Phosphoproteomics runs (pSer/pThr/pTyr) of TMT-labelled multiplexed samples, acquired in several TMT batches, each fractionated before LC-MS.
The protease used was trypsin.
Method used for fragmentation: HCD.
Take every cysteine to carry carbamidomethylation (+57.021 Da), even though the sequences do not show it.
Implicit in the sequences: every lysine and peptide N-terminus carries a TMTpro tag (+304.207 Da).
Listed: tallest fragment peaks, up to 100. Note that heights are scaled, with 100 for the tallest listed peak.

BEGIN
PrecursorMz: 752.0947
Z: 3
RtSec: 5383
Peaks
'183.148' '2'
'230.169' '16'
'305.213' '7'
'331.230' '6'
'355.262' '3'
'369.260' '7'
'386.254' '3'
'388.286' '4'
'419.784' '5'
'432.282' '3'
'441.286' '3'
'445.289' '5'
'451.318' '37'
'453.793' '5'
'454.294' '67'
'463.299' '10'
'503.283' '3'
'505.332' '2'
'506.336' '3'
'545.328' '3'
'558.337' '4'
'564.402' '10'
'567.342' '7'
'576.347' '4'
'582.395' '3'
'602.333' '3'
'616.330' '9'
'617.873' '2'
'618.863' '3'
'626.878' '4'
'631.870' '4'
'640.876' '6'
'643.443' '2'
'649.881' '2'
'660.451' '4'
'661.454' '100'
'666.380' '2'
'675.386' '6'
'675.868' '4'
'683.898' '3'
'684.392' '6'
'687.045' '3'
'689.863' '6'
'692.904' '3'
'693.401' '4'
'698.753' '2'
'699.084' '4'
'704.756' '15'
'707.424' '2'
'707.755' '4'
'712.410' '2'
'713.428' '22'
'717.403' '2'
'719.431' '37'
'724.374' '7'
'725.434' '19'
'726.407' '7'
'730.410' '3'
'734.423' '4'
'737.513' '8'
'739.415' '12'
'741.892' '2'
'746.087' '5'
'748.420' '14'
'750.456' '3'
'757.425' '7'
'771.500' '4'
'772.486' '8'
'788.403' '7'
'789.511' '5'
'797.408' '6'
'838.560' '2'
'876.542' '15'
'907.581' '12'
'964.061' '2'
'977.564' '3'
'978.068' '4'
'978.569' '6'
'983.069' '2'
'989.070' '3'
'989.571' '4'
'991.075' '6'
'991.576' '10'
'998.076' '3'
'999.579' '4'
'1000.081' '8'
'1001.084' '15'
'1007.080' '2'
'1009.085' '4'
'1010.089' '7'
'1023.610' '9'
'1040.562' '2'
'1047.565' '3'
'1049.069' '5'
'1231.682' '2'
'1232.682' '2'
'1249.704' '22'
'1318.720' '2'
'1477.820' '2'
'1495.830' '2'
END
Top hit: KTS[+79.9663]PEFSQPLK (0.99)
Mods: phosphorylation on S3
Formula: C81[13C]21H168N17[15N]6O30P
Calculated mass: 2253.2592 Da
Mass error: +1.4 ppm
Intensity explained: 58%
Measured neutral mass: 2253.262 Da
Order taken from the database: P4-E5
Explained peaks:
- 305.213: intact tag
- 331.230: y3++
- 369.260: b1++
- 419.784: b2++
- 451.318: y1+
- 454.294: b3-H3PO4++
- 503.283: b3++
- 564.402: y2+
- 567.342: b5-H3PO4++
- 616.330: b5++
- 640.876: b6-H3PO4++
- 643.443: y3-H2O+
- 661.454: y3+
- 684.392: b7-H3PO4++
- 689.863: b6++
- 719.431: parent-H3PO4+++
- 724.374: b7-H2O++
- 737.513: b1+
- 746.087: parent-H2O+++
- 748.420: b8-H3PO4++
- 771.500: y4-H2O+
- 772.486: y4-NH3+
- 788.403: b8-H2O++
- 789.511: y4+
- 797.408: b8++
- 838.560: b2+
- 876.542: y5+
- 907.581: b3-H3PO4+
- 977.564: a3+
- 1023.610: y6+
- 1232.682: y8-NH3+
- 1249.704: y8+
- 1318.720: y9-H3PO4+
- 1495.830: b8-H3PO4+